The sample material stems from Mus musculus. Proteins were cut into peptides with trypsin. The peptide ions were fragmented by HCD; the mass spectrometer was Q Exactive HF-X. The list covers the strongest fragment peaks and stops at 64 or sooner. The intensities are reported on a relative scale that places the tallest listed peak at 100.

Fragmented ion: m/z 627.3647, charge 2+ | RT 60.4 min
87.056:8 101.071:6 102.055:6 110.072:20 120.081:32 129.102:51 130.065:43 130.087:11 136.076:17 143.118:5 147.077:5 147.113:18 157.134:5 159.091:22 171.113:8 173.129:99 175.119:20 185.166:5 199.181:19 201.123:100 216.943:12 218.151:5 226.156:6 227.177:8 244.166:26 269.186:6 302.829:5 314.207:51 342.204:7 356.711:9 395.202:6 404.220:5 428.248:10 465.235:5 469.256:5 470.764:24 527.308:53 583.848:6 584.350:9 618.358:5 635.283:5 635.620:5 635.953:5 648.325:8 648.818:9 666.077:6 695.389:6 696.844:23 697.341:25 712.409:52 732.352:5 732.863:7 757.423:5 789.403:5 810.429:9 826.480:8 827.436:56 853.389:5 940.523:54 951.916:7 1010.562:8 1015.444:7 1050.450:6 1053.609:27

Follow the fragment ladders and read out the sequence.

The neutral mass of the precursor (m/z 627.3647, 2+) is 1252.715 Da.

y series | from C-terminus | start H2O + H+ (19.018):
y1 147.113: +128.095 = K
y2 244.166: +97.053 = P
y4 428.248: +184.082 = a gap that may be P + S (this step gives no order)
y5 584.350: +156.102 = R
y6 712.409: +128.059 = Q
y7 827.436: +115.027 = D
y8 940.523: +113.087 = L/I
y9 1053.609: +113.086 = L/I
The last y ion falls 200.11 short of MH+, which corresponds to a gap that may be L/I + S, or T + V (this step gives no order)

Start at 1.007 (a proton) and follow the b series from the N-terminus:
b2 201.123: +200.116 = a gap that may be L/I + S, or T + V (this step gives no order)
b3 314.207: +113.084 = L/I
b(n) 826.480: +512.273 = an unassigned stretch
b(n) 1010.562: +184.082 = a gap that may be P + S (this step gives no order)
Gap from the last b ion to MH+ - H2O: 225.15 = a gap that may be K + P (this step gives no order)

Putting the steps together: <200.116>LLDQR<184.082>PK. This is not a full sequence. L = Leu or Ile.

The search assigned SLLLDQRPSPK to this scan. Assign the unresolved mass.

The gap of 200.116 is SL, calculated 200.116.
The gap of 184.082 is PS, calculated 184.085.
Calculated mass 1252.714 Da; observed 1252.715 Da.

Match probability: 99%
Peak assignments:
* 147.113 = y(1)
* 244.166 = y(2)
* 428.248 = y(4)
* 584.350 = y(5)
* 712.409 = y(6)
* 356.711 = y(6)^2
* 827.436 = y(7)
* 940.523 = y(8)
* 470.764 = y(8)^2
* 1053.609 = y(9)
* 527.308 = y(9)^2
* 583.848 = y(10)^2
* 201.123 = b(2)
* 314.207 = b(3)
* 826.480 = b(7)
* 1010.562 = b(9)
* 129.102 = y(1)-H2O
* 130.087 = y(1)-NH3
* 226.156 = y(2)-H2O
* 695.389 = y(6)-NH3
* 173.129 = a(2)
* 618.358 = precursor-H2O^2
* 199.181 = int(LL-CO)
* 227.177 = int(LL)
* 342.204 = int(LLD)
* 101.071 = imm. Q